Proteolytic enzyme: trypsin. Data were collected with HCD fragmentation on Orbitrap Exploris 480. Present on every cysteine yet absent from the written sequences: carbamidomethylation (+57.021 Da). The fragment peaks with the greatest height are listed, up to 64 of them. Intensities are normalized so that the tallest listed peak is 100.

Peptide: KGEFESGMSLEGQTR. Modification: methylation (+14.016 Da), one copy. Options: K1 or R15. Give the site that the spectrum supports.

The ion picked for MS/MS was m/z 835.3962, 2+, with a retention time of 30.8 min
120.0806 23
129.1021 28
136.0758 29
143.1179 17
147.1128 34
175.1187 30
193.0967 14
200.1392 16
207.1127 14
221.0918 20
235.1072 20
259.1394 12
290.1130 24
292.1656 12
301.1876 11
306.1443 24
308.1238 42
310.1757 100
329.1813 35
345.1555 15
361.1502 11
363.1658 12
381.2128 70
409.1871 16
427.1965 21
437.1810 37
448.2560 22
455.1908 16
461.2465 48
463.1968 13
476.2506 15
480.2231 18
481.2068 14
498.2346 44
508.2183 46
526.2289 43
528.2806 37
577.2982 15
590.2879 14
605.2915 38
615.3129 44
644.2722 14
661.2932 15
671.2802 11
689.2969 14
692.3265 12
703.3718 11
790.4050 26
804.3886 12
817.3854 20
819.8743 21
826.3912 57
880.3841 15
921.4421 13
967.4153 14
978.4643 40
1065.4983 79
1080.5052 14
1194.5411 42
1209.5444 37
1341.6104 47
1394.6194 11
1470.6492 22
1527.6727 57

Position of the modification: K1. Written out: K(me)GEFESGMSLEGQTR. On the basis of y4 at 461.2465, y10 at 1065.4983 and y14 at 1527.6727, the site that fits is K1, not R15.

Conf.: very likely
What each peak is: 120.0806 immonium F, 175.1187 y1, 200.1392 b2, 259.1394 y2-NH3, 301.1876 a3, 329.1813 b3, 448.2560 a4, 461.2465 y4, 476.2506 b4, 577.2982 a5, 590.2879 y5, 605.2915 b5, 689.2969 b13-NH3^2, 692.3265 b6, 703.3718 y6, 790.4050 y7, 826.3912 parent-H2O^2, 880.3841 b8, 921.4421 y8, 967.4153 b9, 978.4643 y9, 1065.4983 y10, 1080.5052 b10, 1194.5411 y11, 1209.5444 b11, 1341.6104 y12, 1394.6194 b13, 1470.6492 y13, 1527.6727 y14